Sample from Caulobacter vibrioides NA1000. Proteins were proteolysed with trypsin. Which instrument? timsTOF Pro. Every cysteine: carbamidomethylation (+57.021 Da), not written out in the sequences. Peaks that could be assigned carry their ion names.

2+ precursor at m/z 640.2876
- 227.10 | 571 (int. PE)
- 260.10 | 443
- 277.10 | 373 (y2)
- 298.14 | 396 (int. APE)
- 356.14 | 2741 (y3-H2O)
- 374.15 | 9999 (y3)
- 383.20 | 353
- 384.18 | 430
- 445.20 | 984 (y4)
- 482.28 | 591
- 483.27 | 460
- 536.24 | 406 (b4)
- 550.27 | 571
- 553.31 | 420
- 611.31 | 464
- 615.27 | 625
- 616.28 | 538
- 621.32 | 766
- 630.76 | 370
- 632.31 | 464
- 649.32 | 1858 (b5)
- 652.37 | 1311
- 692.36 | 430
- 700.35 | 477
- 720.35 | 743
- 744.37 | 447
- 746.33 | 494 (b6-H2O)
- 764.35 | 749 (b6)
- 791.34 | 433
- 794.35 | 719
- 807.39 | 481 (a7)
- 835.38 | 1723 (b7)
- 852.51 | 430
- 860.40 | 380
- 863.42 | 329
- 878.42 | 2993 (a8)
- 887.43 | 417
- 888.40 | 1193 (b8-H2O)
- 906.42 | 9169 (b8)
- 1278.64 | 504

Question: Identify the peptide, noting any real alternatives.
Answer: {"KYDEIDAAPEE": "99%"}

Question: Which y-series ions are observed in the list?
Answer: y2, y3 and y4.

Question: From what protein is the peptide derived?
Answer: Elongation factor Tu (tufA, Q99QM0), residues 46 to 56.

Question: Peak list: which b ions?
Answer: b4, b5, b6, b7 and b8.

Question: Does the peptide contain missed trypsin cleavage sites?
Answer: It contains 1, located after K1.